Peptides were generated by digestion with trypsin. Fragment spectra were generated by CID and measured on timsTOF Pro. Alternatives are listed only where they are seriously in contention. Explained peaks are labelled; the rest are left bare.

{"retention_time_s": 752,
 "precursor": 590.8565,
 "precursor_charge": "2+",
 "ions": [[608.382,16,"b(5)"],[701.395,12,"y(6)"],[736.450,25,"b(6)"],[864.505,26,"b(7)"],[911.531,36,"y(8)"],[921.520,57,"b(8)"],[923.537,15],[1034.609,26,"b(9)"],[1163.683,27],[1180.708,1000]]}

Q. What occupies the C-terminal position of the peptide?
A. Residue: lysine (K).

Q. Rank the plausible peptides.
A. IRPLQQQGIK (confident, 99%)

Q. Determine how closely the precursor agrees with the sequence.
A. Referenced to the computed m/z of 590.8617, the error is -8.8 ppm.

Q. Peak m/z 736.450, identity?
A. The ion b(6) gives the peak at m/z 736.450; it corresponds to the first 6 residues (IRPLQQ), charge 1+.

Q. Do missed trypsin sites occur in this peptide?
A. No, none.